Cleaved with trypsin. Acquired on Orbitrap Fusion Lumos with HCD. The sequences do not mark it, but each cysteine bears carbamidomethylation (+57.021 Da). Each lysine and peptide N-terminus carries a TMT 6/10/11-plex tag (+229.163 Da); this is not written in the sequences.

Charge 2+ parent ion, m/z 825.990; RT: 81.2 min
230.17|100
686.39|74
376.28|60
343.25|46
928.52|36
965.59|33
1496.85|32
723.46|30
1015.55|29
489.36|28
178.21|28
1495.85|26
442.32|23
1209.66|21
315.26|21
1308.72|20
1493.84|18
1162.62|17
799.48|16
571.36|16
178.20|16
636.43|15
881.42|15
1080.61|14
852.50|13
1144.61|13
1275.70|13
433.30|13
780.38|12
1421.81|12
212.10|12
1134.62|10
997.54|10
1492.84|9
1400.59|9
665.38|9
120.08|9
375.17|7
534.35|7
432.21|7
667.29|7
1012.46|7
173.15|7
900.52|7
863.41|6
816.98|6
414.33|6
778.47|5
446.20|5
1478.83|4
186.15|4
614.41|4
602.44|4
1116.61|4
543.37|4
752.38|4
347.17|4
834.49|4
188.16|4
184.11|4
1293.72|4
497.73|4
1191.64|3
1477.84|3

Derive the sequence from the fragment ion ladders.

The precursor at m/z 825.990 with charge 2+ has a neutral mass of 1649.965 Da.

y series, read from the C-terminus, beginning at water plus a proton (19.018):
y1 376.28: +357.26 = K(+229.16)
y2 489.36: +113.08 = L/I
y3 636.43: +147.07 = F
y4 723.46: +87.03 = S
y5 852.50: +129.04 = E
y6 965.59: +113.09 = L/I
y7 1080.61: +115.02 = D
y8 1209.66: +129.05 = E
y9 1308.72: +99.06 = V
Last y -> MH+ (whole peptide): 342.25 = L/I with the terminal +229.16

b series (read from the N-terminus; start 1.007, a proton):
b1 343.25: +342.24 = L/I with the terminal +229.16
b2 442.32: +99.07 = V
b3 571.36: +129.04 = E
b4 686.39: +115.03 = D
b5 799.48: +113.09 = L/I
b6 928.52: +129.04 = E
b7 1015.55: +87.03 = S
b8 1162.62: +147.07 = F
b9 1275.70: +113.08 = L/I
Subtracting water and the last b ion from MH+: 357.26 = K(+229.16)

The matching sequence is LVEDLESFLK, which has a calculated mass of 1649.965 Da. Note that the steps do not separate L from I.

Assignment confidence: confident, 99%
Peaks accounted for: {"376.28": "y1", "489.36": "y2", "636.43": "y3", "723.46": "y4", "852.50": "y5", "965.59": "y6", "1080.61": "y7", "1209.66": "y8", "1308.72": "y9", "343.25": "b1", "442.32": "b2", "571.36": "b3", "686.39": "b4", "799.48": "b5", "928.52": "b6", "1015.55": "b7", "1162.62": "b8", "1275.70": "b9", "834.49": "y5-H2O", "1191.64": "y8-H2O", "997.54": "b7-H2O", "1144.61": "b8-H2O", "315.26": "a1", "414.33": "a2", "543.37": "a3", "900.52": "a6", "1134.62": "a8", "816.98": "p-H2O 2+", "120.08": "immonium F", "230.17": "intact tag"}